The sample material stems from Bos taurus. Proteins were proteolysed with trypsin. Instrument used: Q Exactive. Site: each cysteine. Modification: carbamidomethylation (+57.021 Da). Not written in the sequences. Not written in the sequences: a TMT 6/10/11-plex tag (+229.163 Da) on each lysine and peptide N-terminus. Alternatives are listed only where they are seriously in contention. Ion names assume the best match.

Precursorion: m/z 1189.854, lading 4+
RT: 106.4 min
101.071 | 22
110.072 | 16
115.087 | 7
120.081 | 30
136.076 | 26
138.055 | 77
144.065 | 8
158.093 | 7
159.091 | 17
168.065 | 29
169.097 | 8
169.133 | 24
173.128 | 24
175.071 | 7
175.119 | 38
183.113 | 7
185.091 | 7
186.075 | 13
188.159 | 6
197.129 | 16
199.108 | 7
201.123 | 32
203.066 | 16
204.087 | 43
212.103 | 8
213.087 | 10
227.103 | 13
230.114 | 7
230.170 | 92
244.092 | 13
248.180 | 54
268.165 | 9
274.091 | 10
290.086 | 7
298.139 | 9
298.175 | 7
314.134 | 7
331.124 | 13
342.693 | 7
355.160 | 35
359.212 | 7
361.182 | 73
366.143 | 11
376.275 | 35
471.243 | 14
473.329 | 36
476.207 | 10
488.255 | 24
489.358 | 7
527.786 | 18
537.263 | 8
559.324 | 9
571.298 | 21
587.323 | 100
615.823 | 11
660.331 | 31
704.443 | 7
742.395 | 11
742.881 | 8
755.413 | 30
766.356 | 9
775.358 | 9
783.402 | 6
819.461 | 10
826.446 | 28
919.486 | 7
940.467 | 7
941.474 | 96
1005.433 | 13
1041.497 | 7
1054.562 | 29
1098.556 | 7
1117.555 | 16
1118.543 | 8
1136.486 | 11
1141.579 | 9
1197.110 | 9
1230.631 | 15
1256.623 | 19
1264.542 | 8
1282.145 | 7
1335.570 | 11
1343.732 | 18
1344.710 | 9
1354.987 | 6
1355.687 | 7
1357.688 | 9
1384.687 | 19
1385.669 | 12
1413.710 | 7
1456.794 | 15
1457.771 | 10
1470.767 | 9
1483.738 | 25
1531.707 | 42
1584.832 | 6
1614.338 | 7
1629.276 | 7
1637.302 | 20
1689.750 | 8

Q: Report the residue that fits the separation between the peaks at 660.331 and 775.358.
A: The difference is 115.027, which corresponds to aspartate (D), residue mass 115.027.

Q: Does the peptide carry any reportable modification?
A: Negative.

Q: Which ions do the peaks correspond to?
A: 175.12 = y1 +R | 361.18 = y3 +GE | 476.21 = y4 +D | 660.33 = y6 +AI | 775.36 = y7 +D | 1005.43 = y9 +TE | 1136.49 = y10 +M | 1264.54 = y11 +Q | 1335.57 = y12 +A | 1531.71 = y14 +PV | 766.36 = y14^2+ | 1689.75 = y16 +GT | 1637.30 = y28^2+ | 359.21 = b1 +E | 488.26 = b2 +E | 587.32 = b3 +V | 755.41 = b5 +PA | 826.45 = b6 +A | 941.47 = b7 +D | 1054.56 = b8 +L | 1141.58 = b9 +S | 1256.62 = b10 +D | 1384.69 = b11 +Q | 1483.74 = b12 +V | 1413.71 = b22^2+ | 158.09 = y1-NH3 | 559.32 = a3 | 268.17 = int(VPA) | 298.18 = int(TPV) | 314.13 = int(PDT) | 331.12 = int(SDQ) | 355.16 = int(PAAD) | 101.07 = imm. Q | 230.17 = whole tag

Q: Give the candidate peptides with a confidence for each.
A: EEVPAADLSDQVPDTESETKILLQGTPVAQMTEDAIDGER
Chance of being right: 0.99